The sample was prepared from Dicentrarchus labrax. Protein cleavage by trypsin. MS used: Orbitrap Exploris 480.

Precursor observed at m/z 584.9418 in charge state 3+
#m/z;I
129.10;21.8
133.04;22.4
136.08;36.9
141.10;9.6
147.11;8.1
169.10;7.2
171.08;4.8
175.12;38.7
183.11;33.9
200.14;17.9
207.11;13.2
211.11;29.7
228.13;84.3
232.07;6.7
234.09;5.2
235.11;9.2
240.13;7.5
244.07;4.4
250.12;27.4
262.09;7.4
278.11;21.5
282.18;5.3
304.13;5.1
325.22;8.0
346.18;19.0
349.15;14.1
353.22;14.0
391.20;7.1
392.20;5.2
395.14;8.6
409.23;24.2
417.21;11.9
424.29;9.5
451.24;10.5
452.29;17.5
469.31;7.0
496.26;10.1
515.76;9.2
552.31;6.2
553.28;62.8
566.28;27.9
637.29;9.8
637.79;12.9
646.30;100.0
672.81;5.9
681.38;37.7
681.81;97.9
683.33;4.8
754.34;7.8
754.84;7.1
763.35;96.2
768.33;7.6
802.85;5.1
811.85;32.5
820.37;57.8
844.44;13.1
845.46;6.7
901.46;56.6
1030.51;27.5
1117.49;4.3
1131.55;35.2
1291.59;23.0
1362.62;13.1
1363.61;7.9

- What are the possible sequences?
  INYAC(cam)TEGYKGSPHR
Certainty: 99%

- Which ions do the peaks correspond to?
  y11²⁺ = 646.30, y12²⁺ = 681.81, y13²⁺ = 763.35, b2 = 228.13, y5 = 553.28, y14²⁺ = 820.37, y8 = 901.46, y1 = 175.12, y6 = 681.38, immonium Y = 136.08, y10 = 1131.55, y14-NH3²⁺ = 811.85, b2-NH3 = 211.11, y10²⁺ = 566.28, y9 = 1030.51, NY-CO internal = 250.12, y3 = 409.23, y11 = 1291.59, immonium C(cam) = 133.04, NY internal = 278.11, a2 = 200.14, NYA internal = 349.15, YA-CO internal = 207.11, y7 = 844.44, y12 = 1362.62, y11-NH3²⁺ = 637.79, y8²⁺ = 451.24, y4 = 496.26, y11-H2O²⁺ = 637.29, YA internal = 235.11, y9²⁺ = 515.76, YAC(cam) internal = 395.14, y13-H2O²⁺ = 754.34, C(cam)T internal = 262.09, y13-NH3²⁺ = 754.84, b3 = 391.20, AC(cam) internal = 232.07, y12-H2O²⁺ = 672.81, C(cam)T-CO internal = 234.09, C(cam)T-H2O internal = 244.07

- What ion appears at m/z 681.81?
  The annotation at m/z 681.81 is y12²⁺, which stands for the last 12 residues (ACTEGYKGSPHR), charge 2+.

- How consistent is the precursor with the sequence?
  The m/z calculates to 584.9423, so the error is -0.8 ppm.

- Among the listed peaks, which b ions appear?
  b2 and b3.

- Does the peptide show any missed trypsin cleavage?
  n = 1; after K10.